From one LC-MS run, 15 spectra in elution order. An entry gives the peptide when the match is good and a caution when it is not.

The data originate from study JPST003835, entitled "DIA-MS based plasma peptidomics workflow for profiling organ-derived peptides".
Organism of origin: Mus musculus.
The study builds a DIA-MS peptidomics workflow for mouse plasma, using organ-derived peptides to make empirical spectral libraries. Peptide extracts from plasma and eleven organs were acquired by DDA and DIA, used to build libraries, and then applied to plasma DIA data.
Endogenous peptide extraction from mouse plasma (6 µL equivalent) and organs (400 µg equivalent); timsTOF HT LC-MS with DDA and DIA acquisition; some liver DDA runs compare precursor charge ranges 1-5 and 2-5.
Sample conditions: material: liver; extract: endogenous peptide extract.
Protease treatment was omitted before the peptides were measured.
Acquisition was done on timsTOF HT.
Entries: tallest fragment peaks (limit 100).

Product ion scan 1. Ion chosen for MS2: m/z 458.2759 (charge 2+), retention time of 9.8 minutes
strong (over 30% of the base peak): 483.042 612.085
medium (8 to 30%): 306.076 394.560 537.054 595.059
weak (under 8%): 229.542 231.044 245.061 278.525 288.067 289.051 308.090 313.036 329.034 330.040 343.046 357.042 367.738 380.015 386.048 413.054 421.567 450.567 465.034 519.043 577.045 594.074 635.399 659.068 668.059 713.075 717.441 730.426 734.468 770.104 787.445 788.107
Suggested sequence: KGPRPVVY (confidence 0.90)
Modified residues: none
Matched intensity: 4%
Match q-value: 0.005
Taxon: Mus musculus
Precursor neutral mass: 914.537 Da
Residues the ladder does not order: P3-V6
Annotation: {"787.445": "y7", "367.738": "b7^2", "635.399": "b6", "734.468": "b7", "730.426": "y6", "717.441": "b7-NH3"}

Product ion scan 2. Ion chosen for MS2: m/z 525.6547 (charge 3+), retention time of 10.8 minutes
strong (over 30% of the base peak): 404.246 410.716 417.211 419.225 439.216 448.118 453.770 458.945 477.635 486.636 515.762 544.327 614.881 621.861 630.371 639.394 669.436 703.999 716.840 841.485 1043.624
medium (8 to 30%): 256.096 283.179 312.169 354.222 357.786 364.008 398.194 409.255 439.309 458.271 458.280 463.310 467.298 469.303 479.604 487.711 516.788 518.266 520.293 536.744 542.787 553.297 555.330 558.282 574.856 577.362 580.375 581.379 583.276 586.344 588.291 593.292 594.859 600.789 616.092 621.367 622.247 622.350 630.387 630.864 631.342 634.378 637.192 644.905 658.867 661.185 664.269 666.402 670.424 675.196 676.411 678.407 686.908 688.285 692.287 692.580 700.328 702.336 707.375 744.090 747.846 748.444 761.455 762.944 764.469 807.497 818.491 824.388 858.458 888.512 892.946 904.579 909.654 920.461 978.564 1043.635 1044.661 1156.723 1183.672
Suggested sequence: GSGKPKLTHPGKAILA (confidence 0.90)
Modified residues: none
Matched intensity: 20%
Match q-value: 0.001
Taxon: Mus musculus
Precursor neutral mass: 1573.942 Da
Residues the ladder does not order: G1-S2, G3-P5, L7-H9, P10-K12, L15-A16
Annotation: {"669.436": "y7", "621.861": "b13-NH3^2", "453.770": "b9^2", "630.371": "b13^2", "614.881": "y12-NH3^2", "477.635": "y14^3", "621.367": "b13-H2O^2", "574.856": "y11^2", "686.908": "b14^2", "586.344": "b12-NH3^2", "678.407": "b14-NH3^2", "555.330": "b6", "312.169": "b4-H2O", "888.512": "b9-H2O", "594.859": "b12^2"}

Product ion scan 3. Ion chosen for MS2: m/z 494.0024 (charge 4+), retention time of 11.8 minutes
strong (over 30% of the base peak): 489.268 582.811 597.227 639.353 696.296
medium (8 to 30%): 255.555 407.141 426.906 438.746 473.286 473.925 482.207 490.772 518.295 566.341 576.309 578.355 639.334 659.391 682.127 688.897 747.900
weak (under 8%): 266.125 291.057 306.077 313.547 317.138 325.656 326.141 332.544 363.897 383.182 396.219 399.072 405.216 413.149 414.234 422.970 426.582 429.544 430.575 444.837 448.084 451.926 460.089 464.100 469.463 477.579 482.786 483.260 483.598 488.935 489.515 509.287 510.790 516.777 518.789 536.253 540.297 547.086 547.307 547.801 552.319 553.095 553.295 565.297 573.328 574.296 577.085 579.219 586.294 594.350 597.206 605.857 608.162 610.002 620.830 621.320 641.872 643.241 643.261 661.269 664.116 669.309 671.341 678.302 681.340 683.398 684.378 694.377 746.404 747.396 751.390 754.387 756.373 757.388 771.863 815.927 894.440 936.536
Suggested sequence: THNEDVLEYKRRNGLE (confidence 0.90)
Modified residues: none
Matched intensity: 37%
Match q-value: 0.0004
Taxon: Mus musculus
Precursor neutral mass: 1971.980 Da
Residues the ladder does not order: T1-E4, Y9-E16
Annotation: {"639.353": "y10^2", "597.227": "b5", "582.811": "y9^2", "696.296": "b6", "518.295": "y8^2", "482.207": "b4", "688.897": "y11^2", "574.296": "y9-NH3^2", "746.404": "y12^2", "509.287": "y8-H2O^2", "579.219": "b5-H2O"}

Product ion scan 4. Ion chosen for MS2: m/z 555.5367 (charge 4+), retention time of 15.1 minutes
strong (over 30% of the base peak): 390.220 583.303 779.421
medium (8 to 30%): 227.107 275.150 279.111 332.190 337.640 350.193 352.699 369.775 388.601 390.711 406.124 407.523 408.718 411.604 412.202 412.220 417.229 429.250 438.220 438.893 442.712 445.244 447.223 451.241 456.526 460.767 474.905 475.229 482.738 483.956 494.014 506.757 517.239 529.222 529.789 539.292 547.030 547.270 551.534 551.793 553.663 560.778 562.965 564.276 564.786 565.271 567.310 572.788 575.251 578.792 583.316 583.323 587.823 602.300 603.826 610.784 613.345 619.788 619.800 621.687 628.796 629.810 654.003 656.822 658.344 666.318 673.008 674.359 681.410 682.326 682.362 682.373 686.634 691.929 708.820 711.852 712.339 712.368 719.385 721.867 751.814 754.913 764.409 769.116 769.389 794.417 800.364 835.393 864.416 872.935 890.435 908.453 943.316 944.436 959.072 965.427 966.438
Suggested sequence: GKYKYEDKDGKQPVGRFFG (confidence 0.90)
Modified residues: none
Matched intensity: 21%
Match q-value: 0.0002
Taxon: Mus musculus
Precursor neutral mass: 2218.118 Da
Residues the ladder does not order: G1-E6, G10-K11, G15-G19
Annotation: {"779.421": "y7", "390.220": "y7^2", "583.303": "y5", "682.362": "y6", "564.276": "b9^2", "583.323": "int KYKY", "656.822": "b11^2", "442.712": "b7^2", "890.435": "y8-NH3", "438.220": "b11^3", "711.852": "b12-H2O^2", "712.339": "b12-NH3^2", "769.389": "b6", "506.757": "b8^2"}

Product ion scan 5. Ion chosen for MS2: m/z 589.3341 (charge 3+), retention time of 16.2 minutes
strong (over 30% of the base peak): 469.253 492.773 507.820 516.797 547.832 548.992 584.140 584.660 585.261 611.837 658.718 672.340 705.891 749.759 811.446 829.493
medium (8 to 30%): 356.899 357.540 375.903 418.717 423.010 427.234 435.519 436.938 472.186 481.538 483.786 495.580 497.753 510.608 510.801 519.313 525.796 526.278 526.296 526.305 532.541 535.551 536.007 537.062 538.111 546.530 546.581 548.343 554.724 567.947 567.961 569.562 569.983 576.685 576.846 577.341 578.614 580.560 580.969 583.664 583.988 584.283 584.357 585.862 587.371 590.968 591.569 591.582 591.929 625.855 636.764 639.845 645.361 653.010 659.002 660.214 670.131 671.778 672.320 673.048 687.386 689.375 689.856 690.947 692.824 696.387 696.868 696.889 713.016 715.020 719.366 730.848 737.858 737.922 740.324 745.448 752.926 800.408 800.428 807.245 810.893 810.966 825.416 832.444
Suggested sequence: RTTPTDKHIEVLIDK (confidence 0.99)
Modified residues: none
Matched intensity: 21%
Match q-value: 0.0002
Taxon: Mus musculus
Precursor neutral mass: 1764.980 Da
Residues the ladder does not order: R1-D6, D14-K15
Annotation: {"672.340": "b6", "547.832": "y9^2", "469.253": "b8^2", "829.493": "y7", "483.786": "y8^2", "526.296": "b9^2 M+1", "525.796": "b9^2", "752.926": "b13^2", "583.664": "precursor-NH3^3", "696.889": "b12^2 M+1", "639.845": "b11^2", "800.428": "b7", "696.387": "b12^2", "687.386": "b12-H2O^2", "587.371": "y5"}

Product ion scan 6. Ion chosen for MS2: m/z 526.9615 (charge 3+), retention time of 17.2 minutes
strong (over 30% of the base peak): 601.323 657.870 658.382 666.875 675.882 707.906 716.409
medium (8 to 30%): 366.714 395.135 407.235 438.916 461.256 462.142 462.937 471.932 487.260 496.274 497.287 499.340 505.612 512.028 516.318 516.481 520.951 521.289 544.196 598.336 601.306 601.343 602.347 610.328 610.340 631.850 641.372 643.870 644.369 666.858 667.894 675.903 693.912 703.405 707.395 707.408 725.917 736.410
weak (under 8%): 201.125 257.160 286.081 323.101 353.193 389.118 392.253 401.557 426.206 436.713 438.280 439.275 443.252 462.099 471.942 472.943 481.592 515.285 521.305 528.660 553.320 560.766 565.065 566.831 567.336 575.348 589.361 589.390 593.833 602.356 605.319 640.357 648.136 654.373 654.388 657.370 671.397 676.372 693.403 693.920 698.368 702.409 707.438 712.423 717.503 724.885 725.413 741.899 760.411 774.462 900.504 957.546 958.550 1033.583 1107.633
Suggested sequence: EVAGKHGVGRIDIVE (confidence 0.99)
Modified residues: none
Matched intensity: 44%
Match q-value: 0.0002
Taxon: Mus musculus
Precursor neutral mass: 1577.863 Da
Residues the ladder does not order: G4-H6, V8-R10, I11-D12
Annotation: {"657.870": "b13-H2O^2", "675.882": "y13^2", "666.875": "b13^2", "601.323": "b12-H2O^2", "716.409": "b14^2", "707.906": "b14-NH3^2", "521.289": "precursor-NH3^3", "520.951": "precursor-H2O^3", "707.408": "b14-H2O^2", "496.274": "b10^2", "610.328": "b12^2", "631.850": "y12-NH3^2", "725.917": "y14^2 M+1", "201.125": "a2", "725.413": "y14^2", "640.357": "y12^2", "257.160": "int AGK", "760.411": "b8-H2O", "958.550": "y9 M+1", "957.546": "y9", "900.504": "y8"}

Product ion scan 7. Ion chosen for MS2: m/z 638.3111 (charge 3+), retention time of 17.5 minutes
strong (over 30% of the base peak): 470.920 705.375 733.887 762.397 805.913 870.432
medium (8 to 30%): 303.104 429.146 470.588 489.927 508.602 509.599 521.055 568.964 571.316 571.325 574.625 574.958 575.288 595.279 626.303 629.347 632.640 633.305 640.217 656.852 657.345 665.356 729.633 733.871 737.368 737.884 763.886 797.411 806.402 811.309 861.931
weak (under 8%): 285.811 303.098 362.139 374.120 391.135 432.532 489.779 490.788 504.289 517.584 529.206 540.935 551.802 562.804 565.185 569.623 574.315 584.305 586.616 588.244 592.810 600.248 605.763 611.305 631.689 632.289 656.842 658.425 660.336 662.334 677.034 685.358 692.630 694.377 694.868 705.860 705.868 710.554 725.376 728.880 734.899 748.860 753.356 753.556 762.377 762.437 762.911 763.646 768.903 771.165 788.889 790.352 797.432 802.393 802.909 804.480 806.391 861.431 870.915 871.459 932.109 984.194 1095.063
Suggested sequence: [Acetyl]-MESGGPGNYSAAARRPLH (confidence 0.90)
Modified residues: acetylation on the N-terminus
Matched intensity: 39%
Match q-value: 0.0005
Taxon: Mus musculus
Precursor neutral mass: 1911.911 Da
Residues the ladder does not order: G7-N8, S10-H18
Annotation: {"805.913": "y16^2", "762.397": "y15^2", "705.375": "y13^2", "870.432": "y17^2", "733.887": "y14^2", "861.931": "y17-NH3^2", "632.640": "precursor-NH3^3", "429.146": "b4-H2O", "571.316": "y10^2", "508.602": "y15^3", "861.431": "y17-H2O^2", "725.376": "y14-NH3^2", "303.098": "b2", "362.139": "a3", "870.915": "b17-NH3^2", "656.842": "y12^2", "489.779": "y9^2", "562.804": "y10-NH3^2"}

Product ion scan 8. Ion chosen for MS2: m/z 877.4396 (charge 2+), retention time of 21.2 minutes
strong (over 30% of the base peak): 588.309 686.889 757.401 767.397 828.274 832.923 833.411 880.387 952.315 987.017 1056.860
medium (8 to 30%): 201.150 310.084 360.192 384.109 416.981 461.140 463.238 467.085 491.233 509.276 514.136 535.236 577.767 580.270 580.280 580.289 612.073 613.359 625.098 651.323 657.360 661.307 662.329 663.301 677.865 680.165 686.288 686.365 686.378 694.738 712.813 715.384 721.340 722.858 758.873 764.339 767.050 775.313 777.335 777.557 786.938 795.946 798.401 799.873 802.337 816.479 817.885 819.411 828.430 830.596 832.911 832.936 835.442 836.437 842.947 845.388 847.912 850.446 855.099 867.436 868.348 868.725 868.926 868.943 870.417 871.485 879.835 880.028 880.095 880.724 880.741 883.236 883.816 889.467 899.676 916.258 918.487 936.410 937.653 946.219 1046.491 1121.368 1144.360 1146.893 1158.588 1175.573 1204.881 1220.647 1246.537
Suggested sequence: KGNYAERVGAGAPVYMA (confidence 0.90)
Modified residues: none
Matched intensity: 13%
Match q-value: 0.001
Precursor neutral mass: 1752.865 Da
Residues the ladder does not order: K1-Y4, A5-E6, G9-G11, P13-Y15
Annotation: {"767.397": "b15^2", "580.280": "y5", "918.487": "b8", "758.873": "b15-NH3^2", "832.911": "b16^2", "868.926": "precursor-NH3^2", "819.411": "b7", "663.301": "b6", "651.323": "y6", "463.238": "b4"}

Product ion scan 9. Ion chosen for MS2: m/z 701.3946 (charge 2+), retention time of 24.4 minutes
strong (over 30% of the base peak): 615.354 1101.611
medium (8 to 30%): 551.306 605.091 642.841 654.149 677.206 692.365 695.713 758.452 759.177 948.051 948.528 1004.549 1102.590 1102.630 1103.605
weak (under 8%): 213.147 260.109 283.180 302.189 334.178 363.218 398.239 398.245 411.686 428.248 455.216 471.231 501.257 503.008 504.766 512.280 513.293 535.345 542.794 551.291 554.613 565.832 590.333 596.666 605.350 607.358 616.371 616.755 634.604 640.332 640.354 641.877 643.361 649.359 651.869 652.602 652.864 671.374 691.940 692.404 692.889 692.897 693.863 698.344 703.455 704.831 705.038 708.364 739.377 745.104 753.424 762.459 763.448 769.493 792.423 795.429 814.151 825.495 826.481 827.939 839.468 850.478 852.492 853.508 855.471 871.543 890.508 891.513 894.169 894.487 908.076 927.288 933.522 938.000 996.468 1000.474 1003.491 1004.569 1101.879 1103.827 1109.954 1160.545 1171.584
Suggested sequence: ATKPGGGALVFREV (confidence 0.99)
Modified residues: none
Matched intensity: 34%
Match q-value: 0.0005
Taxon: Mus musculus
Precursor neutral mass: 1400.775 Da
Residues the ladder does not order: A1-T2, G7-A8, F11-V14
Annotation: {"1101.611": "y11", "615.354": "y12^2", "551.306": "y11^2", "1004.549": "y10", "753.424": "b9", "692.889": "precursor-NH3^2", "398.239": "b4", "542.794": "y11-NH3^2", "852.492": "b10", "762.459": "y6", "649.359": "y5", "283.180": "b3-H2O", "551.291": "b7-H2O", "512.280": "b6", "640.332": "b8", "890.508": "y8"}

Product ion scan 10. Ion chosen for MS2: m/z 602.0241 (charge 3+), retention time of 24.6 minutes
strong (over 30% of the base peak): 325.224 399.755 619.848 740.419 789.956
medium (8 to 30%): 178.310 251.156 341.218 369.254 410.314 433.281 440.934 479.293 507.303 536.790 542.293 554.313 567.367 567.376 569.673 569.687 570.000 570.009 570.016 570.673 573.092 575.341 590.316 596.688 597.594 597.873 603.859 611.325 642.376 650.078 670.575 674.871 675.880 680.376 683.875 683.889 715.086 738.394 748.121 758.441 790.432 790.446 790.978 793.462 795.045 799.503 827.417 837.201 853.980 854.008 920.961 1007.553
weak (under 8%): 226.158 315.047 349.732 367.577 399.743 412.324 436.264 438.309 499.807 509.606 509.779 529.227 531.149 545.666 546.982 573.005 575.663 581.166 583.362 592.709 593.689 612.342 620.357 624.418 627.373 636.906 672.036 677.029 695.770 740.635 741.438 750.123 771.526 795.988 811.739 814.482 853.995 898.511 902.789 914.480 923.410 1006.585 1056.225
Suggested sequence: PKVIQPEVDTPLGRVR (confidence 0.90)
Modified residues: none
Matched intensity: 38%
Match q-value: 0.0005
Taxon: Mus musculus
Precursor neutral mass: 1803.050 Da
Residues the ladder does not order: P6-D9, P11-R16
Annotation: {"740.419": "y13^2", "789.956": "y14^2", "619.848": "y11^2", "399.755": "y7^2", "325.224": "b3", "683.875": "y12^2", "570.009": "y15^3 M+1", "674.871": "y12-H2O^2", "410.314": "a4", "569.673": "y15^3", "341.218": "int VIQ", "554.313": "b10^2", "611.325": "y11-NH3^2", "853.995": "y15^2", "438.309": "b4", "583.362": "y5-NH3", "226.158": "b2"}

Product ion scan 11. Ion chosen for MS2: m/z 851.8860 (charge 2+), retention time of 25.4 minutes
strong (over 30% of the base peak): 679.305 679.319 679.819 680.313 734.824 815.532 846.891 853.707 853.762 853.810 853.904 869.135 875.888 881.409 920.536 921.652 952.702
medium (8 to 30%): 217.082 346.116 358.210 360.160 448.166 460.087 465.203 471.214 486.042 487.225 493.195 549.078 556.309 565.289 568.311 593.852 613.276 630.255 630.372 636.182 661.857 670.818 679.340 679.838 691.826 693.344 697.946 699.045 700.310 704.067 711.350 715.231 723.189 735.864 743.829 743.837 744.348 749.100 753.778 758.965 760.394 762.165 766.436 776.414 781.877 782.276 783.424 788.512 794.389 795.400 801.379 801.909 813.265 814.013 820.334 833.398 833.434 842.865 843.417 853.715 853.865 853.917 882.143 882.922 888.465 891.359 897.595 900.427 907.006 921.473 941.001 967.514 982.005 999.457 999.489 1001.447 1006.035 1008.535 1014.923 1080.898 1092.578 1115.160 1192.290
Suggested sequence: SEEPFDFGTQSTTEK (confidence 0.90)
Modified residues: none
Matched intensity: 16%
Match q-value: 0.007
Taxon: Mus musculus
Precursor neutral mass: 1701.757 Da
Residues the ladder does not order: S1-E2, P4-G8, S11-K15
Annotation: {"679.819": "y12^2 M+1", "679.319": "y12^2", "734.824": "y13-H2O^2", "565.289": "y5", "693.344": "y6", "842.865": "precursor-H2O^2", "833.398": "y8-H2O", "891.359": "b8-H2O", "794.389": "y7", "743.837": "y13^2", "217.082": "b2"}

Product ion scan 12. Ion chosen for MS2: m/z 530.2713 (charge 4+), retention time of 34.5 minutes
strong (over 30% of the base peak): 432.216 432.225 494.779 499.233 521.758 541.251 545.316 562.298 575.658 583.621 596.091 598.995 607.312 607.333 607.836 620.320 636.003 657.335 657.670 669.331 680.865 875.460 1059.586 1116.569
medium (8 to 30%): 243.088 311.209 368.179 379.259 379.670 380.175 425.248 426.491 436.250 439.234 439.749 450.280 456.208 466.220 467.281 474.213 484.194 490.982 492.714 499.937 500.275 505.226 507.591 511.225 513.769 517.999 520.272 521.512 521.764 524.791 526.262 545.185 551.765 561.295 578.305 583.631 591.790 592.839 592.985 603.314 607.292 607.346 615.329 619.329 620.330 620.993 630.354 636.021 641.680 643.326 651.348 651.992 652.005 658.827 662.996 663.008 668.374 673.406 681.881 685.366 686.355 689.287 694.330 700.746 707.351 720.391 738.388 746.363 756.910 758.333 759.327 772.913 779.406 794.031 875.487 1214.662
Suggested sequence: M[Oxidation]QIMTHFPGAISDKIYIH (confidence 0.50); else MQIM[Oxidation]THFPGAISDKIYIH (confidence 0.45)
Taxon: Mus musculus
Precursor neutral mass: 2117.056 Da
Annotation, taking the likeliest candidate: {"680.865": "y12^2", "875.460": "y7", "657.670": "y17^3", "607.836": "y11^2 M+1", "607.333": "y11^2", "545.316": "y4", "1059.586": "y9", "432.225": "y3", "494.779": "y8^2", "758.333": "b6", "500.275": "y13^3 M+1", "673.406": "y5", "499.937": "y13^3", "379.670": "b6^2", "694.330": "b6-CH4SO"}

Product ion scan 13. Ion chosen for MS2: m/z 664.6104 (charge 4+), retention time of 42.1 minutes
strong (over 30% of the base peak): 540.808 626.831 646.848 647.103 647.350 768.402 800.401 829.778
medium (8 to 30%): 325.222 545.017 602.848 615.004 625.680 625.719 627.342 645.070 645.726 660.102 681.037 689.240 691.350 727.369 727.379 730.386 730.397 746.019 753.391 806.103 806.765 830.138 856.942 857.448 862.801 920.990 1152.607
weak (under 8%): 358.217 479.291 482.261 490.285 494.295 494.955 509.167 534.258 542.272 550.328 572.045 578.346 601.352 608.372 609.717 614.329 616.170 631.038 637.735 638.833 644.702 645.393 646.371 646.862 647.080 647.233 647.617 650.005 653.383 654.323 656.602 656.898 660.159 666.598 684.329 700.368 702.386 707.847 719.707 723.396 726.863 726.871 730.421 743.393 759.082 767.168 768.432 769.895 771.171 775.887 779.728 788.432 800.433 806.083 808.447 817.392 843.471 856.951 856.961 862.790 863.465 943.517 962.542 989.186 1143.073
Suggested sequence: APALDFSLKLFAEGDTPVPHARRF (confidence 0.99)
Modified residues: none
Matched intensity: 49%
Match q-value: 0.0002
Taxon: Mus musculus
Precursor neutral mass: 2654.412 Da
Residues the ladder does not order: D5-F6, S7-L8, G14-D15, P17-F24
Annotation: {"647.103": "y23^4 M+1", "647.350": "y23^4 M+2", "646.848": "y23^4", "540.808": "y9^2", "829.778": "y22^3", "626.831": "y11^2", "800.401": "y14^2", "768.402": "y20^3", "681.037": "y18^3", "691.350": "y12^2", "660.102": "precursor-H2O^4", "806.103": "y21^3", "920.990": "y16^2", "857.448": "y15^2 M+1", "726.871": "y13^2", "856.951": "y15^2", "614.329": "y16^3", "962.542": "y8-NH3", "702.386": "b13^2", "943.517": "b9", "1143.073": "y20-H2O^2", "684.329": "b7-H2O", "490.285": "y8^2"}

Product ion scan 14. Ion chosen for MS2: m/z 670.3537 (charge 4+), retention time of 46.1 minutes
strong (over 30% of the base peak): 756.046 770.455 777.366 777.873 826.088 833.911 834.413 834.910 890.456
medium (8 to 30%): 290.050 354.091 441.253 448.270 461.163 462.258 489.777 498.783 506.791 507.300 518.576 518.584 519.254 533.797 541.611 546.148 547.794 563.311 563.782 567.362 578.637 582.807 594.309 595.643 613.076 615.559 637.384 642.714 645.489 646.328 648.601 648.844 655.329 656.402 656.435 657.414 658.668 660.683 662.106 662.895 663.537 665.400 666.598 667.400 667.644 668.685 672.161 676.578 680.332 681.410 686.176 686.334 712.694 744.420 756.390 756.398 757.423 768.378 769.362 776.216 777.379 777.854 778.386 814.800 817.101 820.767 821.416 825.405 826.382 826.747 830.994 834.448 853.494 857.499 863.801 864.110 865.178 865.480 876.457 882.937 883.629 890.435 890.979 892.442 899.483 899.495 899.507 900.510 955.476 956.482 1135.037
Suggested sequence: NILDKMEHLSQEDLLENSRPLLA (confidence 0.90)
Modified residues: none
Matched intensity: 40%
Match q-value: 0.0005
Taxon: Mus musculus
Precursor neutral mass: 2677.386 Da
Residues the ladder does not order: N1-L9, S10-Q11, E12-D13, S18-R19, P20-L21, L22-A23
Annotation: {"777.873": "b13^2 M+1", "834.910": "b14^2 M+2", "777.366": "b13^2", "834.413": "b14^2 M+1", "826.088": "b21^3", "770.455": "y7", "833.911": "b14^2", "890.456": "b15^2", "756.046": "b19^3", "518.584": "b13^3", "506.791": "y9^2", "656.402": "y6", "899.495": "y8", "825.405": "b14-NH3^2", "646.328": "b11-H2O^2", "655.329": "b11^2", "441.253": "y8-H2O^2", "547.794": "b9^2"}

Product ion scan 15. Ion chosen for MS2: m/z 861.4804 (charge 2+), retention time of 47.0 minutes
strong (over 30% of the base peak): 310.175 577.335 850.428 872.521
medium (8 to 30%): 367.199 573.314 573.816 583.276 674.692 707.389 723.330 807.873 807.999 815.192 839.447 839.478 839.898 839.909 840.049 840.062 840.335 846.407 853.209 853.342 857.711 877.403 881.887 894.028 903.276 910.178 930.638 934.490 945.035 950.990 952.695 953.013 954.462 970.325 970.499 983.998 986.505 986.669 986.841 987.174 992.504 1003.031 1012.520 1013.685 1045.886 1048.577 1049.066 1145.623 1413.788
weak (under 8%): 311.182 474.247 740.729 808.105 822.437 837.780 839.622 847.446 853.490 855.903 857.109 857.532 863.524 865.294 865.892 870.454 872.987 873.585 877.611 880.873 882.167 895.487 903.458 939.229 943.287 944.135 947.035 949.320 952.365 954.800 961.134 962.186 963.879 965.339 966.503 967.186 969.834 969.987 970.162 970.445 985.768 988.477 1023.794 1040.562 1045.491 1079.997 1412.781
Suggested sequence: SPSPVDPAVPVVPIGPPP (confidence 0.90)
Modified residues: none
Matched intensity: 34%
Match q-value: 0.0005
Precursor neutral mass: 1720.946 Da
Residues the ladder does not order: S1-D6, P7-V9, P10-V12, P13-I14
Annotation: {"872.521": "y9", "850.428": "b9", "577.335": "y6", "310.175": "y3", "367.199": "y4", "1145.623": "b12", "583.276": "b6", "1413.788": "b15 M+1", "1412.781": "b15", "822.437": "a9"}